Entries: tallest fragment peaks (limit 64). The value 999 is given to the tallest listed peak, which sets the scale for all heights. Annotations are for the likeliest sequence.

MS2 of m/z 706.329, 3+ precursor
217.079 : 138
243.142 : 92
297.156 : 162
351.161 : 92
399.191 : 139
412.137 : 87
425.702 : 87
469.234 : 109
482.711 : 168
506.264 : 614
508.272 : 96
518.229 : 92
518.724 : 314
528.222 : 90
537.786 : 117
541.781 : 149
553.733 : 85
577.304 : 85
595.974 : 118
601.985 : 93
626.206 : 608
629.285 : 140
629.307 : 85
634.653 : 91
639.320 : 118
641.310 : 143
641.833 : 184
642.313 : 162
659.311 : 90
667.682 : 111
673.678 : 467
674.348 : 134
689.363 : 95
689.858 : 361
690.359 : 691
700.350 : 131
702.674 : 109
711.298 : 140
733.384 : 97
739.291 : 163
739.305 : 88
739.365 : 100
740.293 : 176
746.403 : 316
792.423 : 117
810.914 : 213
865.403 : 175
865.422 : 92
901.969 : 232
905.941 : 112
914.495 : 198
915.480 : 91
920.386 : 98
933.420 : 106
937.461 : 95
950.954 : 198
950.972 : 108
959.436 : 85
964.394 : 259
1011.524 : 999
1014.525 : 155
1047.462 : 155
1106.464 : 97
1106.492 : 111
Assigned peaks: 689.363 [y5], 1011.524 [y8], 506.264 [y8^2], 541.781 [y9^2], 577.304 [y10^2], 689.858 [y12^2], 746.403 [y13^2], 810.914 [y14^2], 950.972 [y16^2], 217.079 [b2], 626.206 [b5], 739.291 [b6], 964.394 [b8], 1106.464 [b10], 901.969 [y16-H3PO4^2], 399.191 [b4-H3PO4], 528.222 [b5-H3PO4], 641.310 [b6-H3PO4], 937.461 [b9-H3PO4], 711.298 [a6], 673.678 [p-H3PO4^3], 297.156 [internal-PQA], 639.320 [internal-PQIYH]
Interpretation: SES[Phospho]LELPQAAPPQIYHEK
Confidence: 0.85
Could also be: none of these - 0.15
PTMs: phosphorylation on S3; Molecular formula: C91H142N23O33P; Calculated mass: 2115.9878 Da; Matched intensity: 51%; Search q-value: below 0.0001; Protein match: Josephin-1 (JOSD1, Q15040); Residues: 13-30; Precursor neutral mass: 2115.965 Da

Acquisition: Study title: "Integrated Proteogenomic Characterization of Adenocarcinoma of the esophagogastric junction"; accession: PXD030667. The biological material was derived from Homo sapiens. Proteogenomic study of adenocarcinoma of the esophagogastric junction (AEG), profiling the proteome and phosphoproteome of tumor tissues and paired normal adjacent tissues from 103 untreated patients. Tumor versus normal differences and proteomic subtypes of tumors were examined. Digest: trypsin. These spectra were measured on autoflex.